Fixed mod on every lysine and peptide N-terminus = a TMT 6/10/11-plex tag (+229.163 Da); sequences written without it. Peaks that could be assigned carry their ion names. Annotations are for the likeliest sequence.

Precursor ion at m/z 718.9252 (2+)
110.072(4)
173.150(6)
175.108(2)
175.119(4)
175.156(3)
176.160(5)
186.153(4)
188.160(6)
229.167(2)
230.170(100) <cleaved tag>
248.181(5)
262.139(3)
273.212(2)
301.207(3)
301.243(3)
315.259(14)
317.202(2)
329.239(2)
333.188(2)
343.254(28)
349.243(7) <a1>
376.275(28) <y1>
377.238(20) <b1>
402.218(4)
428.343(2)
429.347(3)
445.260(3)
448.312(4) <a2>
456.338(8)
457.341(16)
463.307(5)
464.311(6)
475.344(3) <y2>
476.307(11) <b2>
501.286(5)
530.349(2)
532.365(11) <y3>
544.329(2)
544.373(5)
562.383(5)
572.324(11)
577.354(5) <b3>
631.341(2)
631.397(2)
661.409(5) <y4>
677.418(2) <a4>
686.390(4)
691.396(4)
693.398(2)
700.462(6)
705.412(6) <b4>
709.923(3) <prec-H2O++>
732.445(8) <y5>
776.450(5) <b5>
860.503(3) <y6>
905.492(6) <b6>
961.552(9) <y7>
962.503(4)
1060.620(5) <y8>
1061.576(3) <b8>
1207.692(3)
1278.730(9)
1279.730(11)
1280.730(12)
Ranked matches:
  FVTQAEGVK (0.99)
PTMs: only the fixed ones; Matched intensity: 51%; Bonds covered: 8 of 8; From protein: Apolipoprotein B (APOB, A0A3Q2HRX3); Residues: 1030-1038

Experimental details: Sample from Equus caballus. Sample details: strain: Warmblood; material: gluteus medius muscle; mixed groups: myofibrillar myopathy and control horses in one TMT10 set; extract: RIPA buffer protein extract, tryptic peptides. Proteins were proteolysed with trypsin. Instrument | Q Exactive HF.